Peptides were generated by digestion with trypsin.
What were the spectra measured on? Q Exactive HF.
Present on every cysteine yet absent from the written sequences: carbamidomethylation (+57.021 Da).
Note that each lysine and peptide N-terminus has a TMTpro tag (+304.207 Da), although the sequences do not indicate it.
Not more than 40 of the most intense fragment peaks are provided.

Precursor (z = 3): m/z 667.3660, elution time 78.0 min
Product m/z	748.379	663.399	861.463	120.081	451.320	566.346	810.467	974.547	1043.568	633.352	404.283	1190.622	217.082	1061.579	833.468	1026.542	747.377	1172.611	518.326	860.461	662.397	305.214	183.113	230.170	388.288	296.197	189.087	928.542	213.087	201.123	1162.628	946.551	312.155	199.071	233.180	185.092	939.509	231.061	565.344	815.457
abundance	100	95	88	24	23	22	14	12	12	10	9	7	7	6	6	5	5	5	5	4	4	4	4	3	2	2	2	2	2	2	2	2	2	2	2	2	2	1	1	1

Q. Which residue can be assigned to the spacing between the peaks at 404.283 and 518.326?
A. The observed gap, 114.043, agrees with the residue mass of asparagine (N), 114.043.

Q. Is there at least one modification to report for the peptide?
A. None to report.

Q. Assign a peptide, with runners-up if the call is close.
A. VNDDLISEFPDK - confident, 99%

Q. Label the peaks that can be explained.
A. b4 748.379, y3 663.399, b5 861.463, immonium F 120.081, y1 451.320, y2 566.346, y4 810.467, b6 974.547, b7-H2O 1043.568, b3 633.352, b1 404.283, b8 1190.622, SE internal 217.082, b7 1061.579, a5 833.468, y6 1026.542, b8-H2O 1172.611, b2 518.326, whole tag 305.214, IS-H2O internal 183.113, SE-CO internal 189.087, PD internal 213.087, IS internal 201.123, a8 1162.628, a6 946.551, SE-H2O internal 199.071, PD-CO internal 185.092, y5 939.509, DD internal 231.061

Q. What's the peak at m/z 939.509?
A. m/z 939.509, ion y5, the last 5 residues (EFPDK), charge 1+.

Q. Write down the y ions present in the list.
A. y1, y2, y3, y4, y5 and y6.

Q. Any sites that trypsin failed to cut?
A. No missed cleavages.